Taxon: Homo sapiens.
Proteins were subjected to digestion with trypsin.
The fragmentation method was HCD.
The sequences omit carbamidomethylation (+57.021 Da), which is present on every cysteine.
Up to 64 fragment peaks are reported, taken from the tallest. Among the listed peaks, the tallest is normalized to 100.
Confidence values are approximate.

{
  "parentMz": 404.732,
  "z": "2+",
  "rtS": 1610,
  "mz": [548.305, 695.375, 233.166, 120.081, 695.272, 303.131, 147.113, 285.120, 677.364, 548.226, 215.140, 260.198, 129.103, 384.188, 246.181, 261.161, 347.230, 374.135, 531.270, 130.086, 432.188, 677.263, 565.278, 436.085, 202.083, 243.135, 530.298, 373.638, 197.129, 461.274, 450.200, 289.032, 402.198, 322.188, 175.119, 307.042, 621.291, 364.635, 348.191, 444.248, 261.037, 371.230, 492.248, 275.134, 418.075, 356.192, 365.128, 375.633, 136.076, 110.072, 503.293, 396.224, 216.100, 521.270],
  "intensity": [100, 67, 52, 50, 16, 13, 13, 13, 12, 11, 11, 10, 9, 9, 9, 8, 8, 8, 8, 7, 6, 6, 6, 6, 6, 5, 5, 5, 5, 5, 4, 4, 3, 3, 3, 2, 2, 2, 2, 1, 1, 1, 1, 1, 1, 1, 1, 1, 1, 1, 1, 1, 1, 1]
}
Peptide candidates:
- LFSNTVK: 99%
Modified residues: none
Formula: C37H61N9O11
Calculated monoisotopic mass: 807.4491 Da
Source protein: E3 ubiquitin-protein ligase SHPRH (SHPRH, Q149N8)
Taxon: Homo sapiens
Observed mass: 807.449 Da
Residues the ladder does not order: none
Peak identities:
147.113 → y(1)
246.181 → y(2)
347.230 → y(3)
461.274 → y(4)
548.305 → y(5)
695.375 → y(6)
261.161 → b(2)
348.191 → b(3)
129.103 → y(1)-H2O
130.086 → y(1)-NH3
444.248 → y(4)-NH3
530.298 → y(5)-H2O
677.364 → y(6)-H2O
233.166 → a(2)
396.224 → precursor-NH3++
202.083 → internal SN
216.100 → internal NT
285.120 → internal SNT-H2O
303.131 → internal SNT
402.198 → internal SNTV
450.200 → internal FSNT
120.081 → imm(F)